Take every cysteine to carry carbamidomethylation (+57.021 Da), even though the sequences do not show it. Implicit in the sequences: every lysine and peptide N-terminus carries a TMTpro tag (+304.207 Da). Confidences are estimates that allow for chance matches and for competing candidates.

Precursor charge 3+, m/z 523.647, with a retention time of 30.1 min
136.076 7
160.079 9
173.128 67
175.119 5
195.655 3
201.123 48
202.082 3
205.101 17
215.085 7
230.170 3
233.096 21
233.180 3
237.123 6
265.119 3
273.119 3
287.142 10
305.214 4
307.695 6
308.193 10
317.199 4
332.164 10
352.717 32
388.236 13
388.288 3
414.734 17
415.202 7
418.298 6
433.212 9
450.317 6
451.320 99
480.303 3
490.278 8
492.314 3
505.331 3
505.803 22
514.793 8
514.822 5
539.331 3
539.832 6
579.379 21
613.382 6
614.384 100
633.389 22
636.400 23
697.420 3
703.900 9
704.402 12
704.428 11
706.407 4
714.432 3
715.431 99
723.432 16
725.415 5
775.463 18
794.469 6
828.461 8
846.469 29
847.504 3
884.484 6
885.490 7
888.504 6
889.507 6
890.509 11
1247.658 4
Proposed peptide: ISQAAASGGAK (very strong)
Modifications: only the fixed ones
Formula: C55[13C]14H119N15[15N]4O21
Calculated mass: 1567.9179 Da
Cleavages seen: 9 of 10
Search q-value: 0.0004
Protein match: Cytoplasmic dynein 1 heavy chain 1 (Dync1h1, Q9JHU4)
Species: Mus musculus
Observed mass: 1567.919 Da
Cleavage: one end was not made by the enzyme
Order not shown by the fragments: G9-A10
Ion assignments: int. SGG 202.082, int. ASGG 273.119, intact tag 305.214, b1+ 418.298, y1+ 451.320, b2+ 505.331, y3+ 579.379, b3+ 633.389, y4+ 636.400, b4+ 704.428, y5-NH3+ 706.407, y5+ 723.432, b5+ 775.463, y6+ 794.469, y7-H2O+ 847.504

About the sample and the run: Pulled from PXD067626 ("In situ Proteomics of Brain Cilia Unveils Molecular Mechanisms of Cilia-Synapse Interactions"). The sample was sourced from Mus musculus. The sample: extract: streptavidin-enriched biotinylated proteins; fraction: fraction 8. Enzymatic digestion was performed using trypsin. Fragmentation was done with HCD.